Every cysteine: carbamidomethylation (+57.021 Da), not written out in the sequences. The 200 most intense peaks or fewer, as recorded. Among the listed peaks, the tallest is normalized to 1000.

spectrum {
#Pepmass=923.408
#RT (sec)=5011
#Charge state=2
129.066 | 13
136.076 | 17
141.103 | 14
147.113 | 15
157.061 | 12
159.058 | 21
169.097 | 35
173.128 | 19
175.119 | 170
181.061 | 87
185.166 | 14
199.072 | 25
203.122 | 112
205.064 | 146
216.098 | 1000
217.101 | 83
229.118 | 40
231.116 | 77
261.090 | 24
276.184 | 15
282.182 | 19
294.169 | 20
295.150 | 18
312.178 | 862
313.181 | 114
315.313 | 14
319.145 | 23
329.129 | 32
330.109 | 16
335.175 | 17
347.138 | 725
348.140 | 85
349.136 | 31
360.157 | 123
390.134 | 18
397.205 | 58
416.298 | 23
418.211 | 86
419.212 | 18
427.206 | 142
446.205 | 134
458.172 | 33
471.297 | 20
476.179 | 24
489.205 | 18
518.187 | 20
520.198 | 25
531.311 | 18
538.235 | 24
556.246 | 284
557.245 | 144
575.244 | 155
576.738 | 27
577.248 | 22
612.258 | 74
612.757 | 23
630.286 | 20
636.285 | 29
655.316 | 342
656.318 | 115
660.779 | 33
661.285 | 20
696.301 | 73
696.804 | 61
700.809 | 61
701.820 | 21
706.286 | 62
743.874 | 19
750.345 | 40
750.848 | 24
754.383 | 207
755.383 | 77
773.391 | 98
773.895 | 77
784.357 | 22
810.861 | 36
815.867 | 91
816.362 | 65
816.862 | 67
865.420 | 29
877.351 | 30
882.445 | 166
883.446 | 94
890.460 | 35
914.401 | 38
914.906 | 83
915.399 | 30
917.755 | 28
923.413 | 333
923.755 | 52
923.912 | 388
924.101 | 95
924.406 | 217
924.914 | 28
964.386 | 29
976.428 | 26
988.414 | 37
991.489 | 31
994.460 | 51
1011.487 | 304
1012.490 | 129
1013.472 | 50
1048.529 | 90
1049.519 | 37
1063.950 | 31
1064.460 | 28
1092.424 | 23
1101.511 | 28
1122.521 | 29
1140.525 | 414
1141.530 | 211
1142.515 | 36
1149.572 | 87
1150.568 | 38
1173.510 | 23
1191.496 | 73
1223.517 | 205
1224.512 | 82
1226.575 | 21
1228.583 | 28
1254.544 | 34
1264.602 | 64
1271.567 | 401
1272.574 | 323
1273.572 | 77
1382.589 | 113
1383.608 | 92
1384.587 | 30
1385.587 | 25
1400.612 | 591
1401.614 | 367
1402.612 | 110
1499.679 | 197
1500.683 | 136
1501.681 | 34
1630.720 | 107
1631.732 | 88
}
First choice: SQMVEMEEQVVEDHR
Assignment confidence: 0.99
Other candidates: nothing close
Mods: none | Monoisotopic mass: 1844.8033 Da | Matched intensity: 80% | Protein: Kinesin-like protein KIF2A (KIF2A, O00139) | Protein positions: 615-629 | Observed mass: 1844.801 Da
What each peak is:
216.10 b2
312.18 y2
347.14 b3
1400.61 y11
1140.53 y9
1271.57 y10
923.91 precursor++ isotope
1401.61 y11 isotope
655.32 y5
923.41 precursor++
1272.57 y10 isotope
1011.49 y8
556.25 y4
924.41 precursor++ 2nd isotope
1141.53 y9 isotope
754.38 y6
1499.68 y12
175.12 y1
882.45 y7
575.24 b5
557.25 y4 isotope
427.21 y3
1500.68 y12 isotope
446.21 b4
1012.49 y8 isotope
360.16 int(MVE)
656.32 y5 isotope
313.18 y2 isotope
1382.59 y11-H2O
203.12 int(MV-CO)
1402.61 y11 2nd isotope
1630.72 y13
883.45 y7 isotope
815.87 y13++
1631.73 y13 isotope
418.21 a4
348.14 b3 isotope
914.91 precursor-NH3++
217.10 b2 isotope
231.12 int(MV)
1273.57 y10 2nd isotope
755.38 y6 isotope
1191.50 b10
816.86 y13++ 2nd isotope
816.36 y13++ isotope
706.29 b6
700.81 y11++
994.46 y8-NH3
750.35 y12++
229.12 int(VE)
914.40 precursor-H2O++
1501.68 y12 2nd isotope
1254.54 y10-NH3
329.13 b3-H2O
865.42 y7-NH3
636.29 y10++
964.39 b8
1122.52 y9-H2O
924.91 precursor++ 3rd isotope
199.07 b2-NH3
750.85 y12++ isotope
538.24 y4-H2O
261.09 int(EM)
1092.42 b9
319.15 a3
294.17 y2-H2O
419.21 a4 isotope
390.13 int(EME)
295.15 y2-NH3
330.11 b3-NH3

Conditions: The sample material stems from Homo sapiens. Sample details: material: peripheral blood mononuclear cell nuclear extract; treatment: none (nuclear proteome); extract: nuclear extract, FASP digest; method: label-free, SAX fractionation; fraction: SAX pH 4. Precursor fragmentation: HCD.